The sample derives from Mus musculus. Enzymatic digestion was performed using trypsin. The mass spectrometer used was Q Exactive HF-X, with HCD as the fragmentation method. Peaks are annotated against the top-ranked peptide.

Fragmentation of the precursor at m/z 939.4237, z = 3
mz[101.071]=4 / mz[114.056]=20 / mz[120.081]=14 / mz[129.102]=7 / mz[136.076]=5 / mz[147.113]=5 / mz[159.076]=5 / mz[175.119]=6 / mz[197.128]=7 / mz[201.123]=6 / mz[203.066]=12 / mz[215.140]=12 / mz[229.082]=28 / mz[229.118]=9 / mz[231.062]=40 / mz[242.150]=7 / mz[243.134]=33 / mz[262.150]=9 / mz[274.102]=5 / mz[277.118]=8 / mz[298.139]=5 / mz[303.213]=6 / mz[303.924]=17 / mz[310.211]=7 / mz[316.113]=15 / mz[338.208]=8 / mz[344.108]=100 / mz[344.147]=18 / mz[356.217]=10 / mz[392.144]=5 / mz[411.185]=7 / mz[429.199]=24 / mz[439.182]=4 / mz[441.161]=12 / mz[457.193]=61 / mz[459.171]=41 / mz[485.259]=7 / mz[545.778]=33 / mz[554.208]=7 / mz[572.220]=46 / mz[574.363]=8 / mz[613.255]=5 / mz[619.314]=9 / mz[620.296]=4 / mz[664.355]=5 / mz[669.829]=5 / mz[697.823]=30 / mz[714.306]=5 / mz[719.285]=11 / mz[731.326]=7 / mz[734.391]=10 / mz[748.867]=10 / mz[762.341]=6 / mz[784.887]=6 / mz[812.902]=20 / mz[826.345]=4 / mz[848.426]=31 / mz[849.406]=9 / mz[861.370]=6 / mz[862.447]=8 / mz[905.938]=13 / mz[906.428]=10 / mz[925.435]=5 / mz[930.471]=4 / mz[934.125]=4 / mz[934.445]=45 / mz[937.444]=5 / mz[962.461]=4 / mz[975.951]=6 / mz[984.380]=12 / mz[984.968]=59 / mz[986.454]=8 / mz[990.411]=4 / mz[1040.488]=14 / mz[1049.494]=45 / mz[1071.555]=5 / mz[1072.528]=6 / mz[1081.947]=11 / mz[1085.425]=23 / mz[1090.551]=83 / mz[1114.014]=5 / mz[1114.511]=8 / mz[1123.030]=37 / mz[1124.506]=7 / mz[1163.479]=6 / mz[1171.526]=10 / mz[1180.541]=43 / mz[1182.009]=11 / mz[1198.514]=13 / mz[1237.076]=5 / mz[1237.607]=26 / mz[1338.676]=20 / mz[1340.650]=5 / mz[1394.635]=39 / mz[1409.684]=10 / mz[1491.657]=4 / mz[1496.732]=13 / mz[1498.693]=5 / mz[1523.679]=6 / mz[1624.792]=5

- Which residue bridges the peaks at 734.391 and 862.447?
  gap=128.056; residue=glutamine (Q); residue mass=128.059

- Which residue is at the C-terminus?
  Lysine [K].

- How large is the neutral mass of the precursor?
  Computed: 2815.249 Da. Method: (m/z − 1.00728) × 3.

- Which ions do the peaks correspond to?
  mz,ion
147.113,y(1)
303.213,y(2)
574.363,y(5)
734.391,y(6)
862.447,y(7)
1090.551,y(9)
545.778,y(9)^2
1237.607,y(10)
619.314,y(10)^2
1338.676,y(11)
669.829,y(11)^2
1409.684,y(12)
1496.732,y(13)
748.867,y(13)^2
1624.792,y(15)
812.902,y(15)^2
848.426,y(16)^2
905.938,y(17)^2
934.445,y(18)^2
984.968,y(19)^2
1049.494,y(20)^2
1123.030,y(21)^2
1180.541,y(22)^2
1237.076,y(23)^2
114.056,b(1)
229.082,b(2)
344.108,b(3)
457.193,b(4)
572.220,b(5)
719.285,b(6)
129.102,y(1)-H2O
1072.528,y(9)-H2O
925.435,y(18)-H2O^2
975.951,y(19)-H2O^2
1040.488,y(20)-H2O^2
1114.014,y(21)-H2O^2
1114.511,y(21)-NH3^2
1171.526,y(22)-H2O^2
439.182,b(4)-H2O
554.208,b(5)-H2O
316.113,a(3)
429.199,a(4)
159.076,TG internal
201.123,DL-CO internal
203.066,DD-CO internal
229.118,DL internal
231.062,DD internal
274.102,TGD internal
277.118,FE internal
344.147,DDL internal
392.144,DFE internal
459.171,DDLD internal
101.071,Imm-Q
120.081,Imm-F

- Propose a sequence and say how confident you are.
  1. (ac)-ADDLDFETGDAGASATFPMQC(cam)SALRK	confident

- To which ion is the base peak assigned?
  At m/z 344.108 the ion is b(3), which denotes the first 3 residues (ADD), charge 1+.

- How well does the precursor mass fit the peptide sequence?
  The calculated value is m/z 939.4216, and the resulting error is +2.3 ppm.